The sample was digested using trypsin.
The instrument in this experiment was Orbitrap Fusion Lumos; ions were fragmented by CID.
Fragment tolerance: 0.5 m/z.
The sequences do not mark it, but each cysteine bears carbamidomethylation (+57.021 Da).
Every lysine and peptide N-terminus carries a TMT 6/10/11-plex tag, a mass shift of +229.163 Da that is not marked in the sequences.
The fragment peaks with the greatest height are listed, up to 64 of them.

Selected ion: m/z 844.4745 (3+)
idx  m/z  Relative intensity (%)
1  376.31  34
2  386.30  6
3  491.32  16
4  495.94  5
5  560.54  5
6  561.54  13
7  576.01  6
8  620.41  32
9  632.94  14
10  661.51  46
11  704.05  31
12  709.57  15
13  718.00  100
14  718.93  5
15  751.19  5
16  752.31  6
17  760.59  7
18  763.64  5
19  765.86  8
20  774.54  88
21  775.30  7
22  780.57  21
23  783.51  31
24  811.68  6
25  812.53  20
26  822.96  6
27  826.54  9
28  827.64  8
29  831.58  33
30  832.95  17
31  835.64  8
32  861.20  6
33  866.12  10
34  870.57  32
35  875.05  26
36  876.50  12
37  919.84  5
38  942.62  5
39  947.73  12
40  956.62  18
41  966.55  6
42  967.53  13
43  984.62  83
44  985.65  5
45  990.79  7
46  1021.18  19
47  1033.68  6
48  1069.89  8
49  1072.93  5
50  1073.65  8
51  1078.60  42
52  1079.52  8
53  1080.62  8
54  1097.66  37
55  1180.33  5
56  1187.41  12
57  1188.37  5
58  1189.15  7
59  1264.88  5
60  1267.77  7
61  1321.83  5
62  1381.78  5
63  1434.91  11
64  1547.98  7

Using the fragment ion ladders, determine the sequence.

The precursor ion (m/z 844.4745, charge 3+) has a neutral mass of 2530.402 Da.

Start at 19.018 (water plus a proton) and follow the y series from the C-terminus:
y1 376.31: +357.29 = K(+229.16)
y2 491.32: +115.01 = D
y3 620.41: +129.09 = E
y4 783.51: +163.10 = Y
y5 870.57: +87.06 = S
y6 984.62: +114.05 = N
y7 1097.66: +113.04 = L/I
y9 1267.77: +170.11 = a gap (could be A + V, or G + L/I, in either order)
y10 1381.78: +114.01 = N
From the final y ion to the full peptide (MH+): 1149.63 = residues not identified by this step

The b series goes from the N-terminus, and its starting value is a proton (1.007):
b1 386.30: +385.29 = R with the terminal +229.16
b? 709.57: +323.27 = a gap (could be C(+57.02) + Y, or H + W, in either order)
b? 780.57: +71.00 = A
b? 990.79: +210.22 = a gap (could be L/I + P, in either order)
b? 1264.88: +274.09 = a gap (could be C(+57.02) + N, or H + H, in either order)
b? 1321.83: +56.95 = G
b? 1434.91: +113.08 = L/I
b? 1547.98: +113.07 = L/I

Given the precursor mass, the b ion at 990.79 and the y ion at 1381.78 break bonds that are 159.85 apart: C(+57.02)

What the steps support is R[gap 323.27]A[gap 210.22]CNGLLNSYEDK; they leave the rest open. L stands for leucine or isoleucine, which have the same mass.

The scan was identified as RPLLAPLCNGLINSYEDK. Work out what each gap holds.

- PLL: calculated 323.221, observed 323.27
- PL: calculated 210.137, observed 210.22
Total: 2530.398 Da calculated, 2530.402 Da from the precursor.

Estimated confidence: 99%
Fragment ions: 718.00 b11(2+) | 774.54 b12(2+) | 984.62 y6 | 661.51 b10(2+) | 1078.60 b17(2+) | 1097.66 y7 | 376.31 y1 | 831.58 b13(2+) | 870.57 y5 | 620.41 y3 | 783.51 y4 | 875.05 b14(2+) | 780.57 b5 | 1021.18 b16(2+) | 956.62 b15(2+) | 491.32 y2 | 709.57 b4 | 632.94 b9(2+) | 967.53 y6-NH3 | 947.73 b15-H2O(2+) | 876.50 y13(2+) | 1434.91 b11 | 866.12 b14-H2O(2+) | 1069.89 b17-H2O(2+) | 1080.62 y7-NH3 | 1073.65 y17(2+) | 1267.77 y9 | 1547.98 b12 | 990.79 b7 | 576.01 b8(2+) | 966.55 y6-H2O | 386.30 b1 | 1321.83 b10 | 985.65 y6 13C | 1381.78 y10 | 763.64 b5-NH3 | 1264.88 b9 | 495.94 b7(2+)